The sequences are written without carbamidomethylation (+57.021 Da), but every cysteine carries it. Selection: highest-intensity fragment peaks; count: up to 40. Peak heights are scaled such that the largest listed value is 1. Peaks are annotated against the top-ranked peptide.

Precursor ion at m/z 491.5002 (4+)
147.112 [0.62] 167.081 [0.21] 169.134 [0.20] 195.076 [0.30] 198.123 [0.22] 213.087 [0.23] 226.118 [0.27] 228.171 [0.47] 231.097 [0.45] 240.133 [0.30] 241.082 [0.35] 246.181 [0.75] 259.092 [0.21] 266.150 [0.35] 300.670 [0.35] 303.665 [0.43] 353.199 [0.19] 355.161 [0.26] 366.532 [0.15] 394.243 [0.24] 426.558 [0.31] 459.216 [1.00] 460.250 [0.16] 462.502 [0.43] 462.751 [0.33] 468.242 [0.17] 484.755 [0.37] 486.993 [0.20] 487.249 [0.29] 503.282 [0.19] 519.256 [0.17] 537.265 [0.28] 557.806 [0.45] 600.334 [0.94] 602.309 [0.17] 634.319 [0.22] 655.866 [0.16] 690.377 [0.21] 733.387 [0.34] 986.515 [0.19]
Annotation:
mz,ion
147.112,y1
198.123,internal PQ-CO
226.118,internal PQ
228.171,y2-H2O
231.097,a2
241.082,b2-H2O
246.181,y2
259.092,b2
300.670,y5++
355.161,internal PQE
468.242,b4-H2O
484.755,y8-H2O++
486.993,precursor-H2O++++
503.282,y4
557.806,y9++
600.334,y5
655.866,y11++
690.377,y12-H3PO4++
986.515,y8
Candidates, best first:
1. EEVKS(+79.97)PVKEEKPQEVK (99%)
Calculated mass: 1961.9711 Da
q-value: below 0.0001
Measured neutral mass: 1961.972 Da

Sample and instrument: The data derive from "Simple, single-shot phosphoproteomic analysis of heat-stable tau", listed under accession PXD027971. The study covers Macaca mulatta and Rattus norvegicus. Sample conditions: material: dorsolateral prefrontal cortex; time: 28.6 years of age; age group: aged; extract: heat-stable fraction, TiO2 phosphopeptide enrichment. Digestion was done with trypsin. The instrument in this experiment was Q Exactive.